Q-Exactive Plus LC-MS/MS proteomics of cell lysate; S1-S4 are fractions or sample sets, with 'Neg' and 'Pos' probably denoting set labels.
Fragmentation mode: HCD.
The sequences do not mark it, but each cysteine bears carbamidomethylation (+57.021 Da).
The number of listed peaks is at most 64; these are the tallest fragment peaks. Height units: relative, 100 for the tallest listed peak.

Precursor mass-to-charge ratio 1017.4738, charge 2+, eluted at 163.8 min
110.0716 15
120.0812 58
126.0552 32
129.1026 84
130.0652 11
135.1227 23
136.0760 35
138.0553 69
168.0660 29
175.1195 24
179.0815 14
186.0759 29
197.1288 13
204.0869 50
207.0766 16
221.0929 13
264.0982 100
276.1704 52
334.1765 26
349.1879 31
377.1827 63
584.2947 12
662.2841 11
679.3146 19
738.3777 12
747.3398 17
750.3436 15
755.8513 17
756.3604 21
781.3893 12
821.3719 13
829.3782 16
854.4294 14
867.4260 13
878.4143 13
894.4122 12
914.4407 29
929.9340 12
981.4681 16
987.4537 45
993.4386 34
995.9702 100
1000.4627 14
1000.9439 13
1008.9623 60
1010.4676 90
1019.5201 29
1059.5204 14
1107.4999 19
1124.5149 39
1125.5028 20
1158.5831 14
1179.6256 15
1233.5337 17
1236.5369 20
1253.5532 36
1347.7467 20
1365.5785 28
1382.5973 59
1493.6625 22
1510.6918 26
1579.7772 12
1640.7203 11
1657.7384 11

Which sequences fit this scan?
[+43.0058]-YGLFKEENPYARFENN (prob. 0.99)

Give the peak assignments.
imm F at 120.0812, imm Y at 136.0760, a1 at 179.0815, b1 at 207.0766, b2 at 264.0982, internal-FK at 276.1704, a3 at 349.1879, b3 at 377.1827, y5-NH3 at 662.2841, y5 at 679.3146, y12-NH3^2 at 747.3398, y6 at 750.3436, y12^2 at 755.8513, b12^2 at 756.3604, b6 at 781.3893, y13^2 at 829.3782, b14^2 at 894.4122, y15^2 at 914.4407, y8-NH3 at 993.4386, prec-NH3^2 at 1008.9623, y8 at 1010.4676, y9-NH3 at 1107.4999, y9 at 1124.5149, y10-NH3 at 1236.5369, y10 at 1253.5532, y11-NH3 at 1365.5785, y11 at 1382.5973, y12-NH3 at 1493.6625, y12 at 1510.6918, y13-NH3 at 1640.7203, y13 at 1657.7384

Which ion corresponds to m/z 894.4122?
Identity of m/z 894.4122: b14^2 - the first 14 residues (YGLFKEENPYARFE), charge 2+.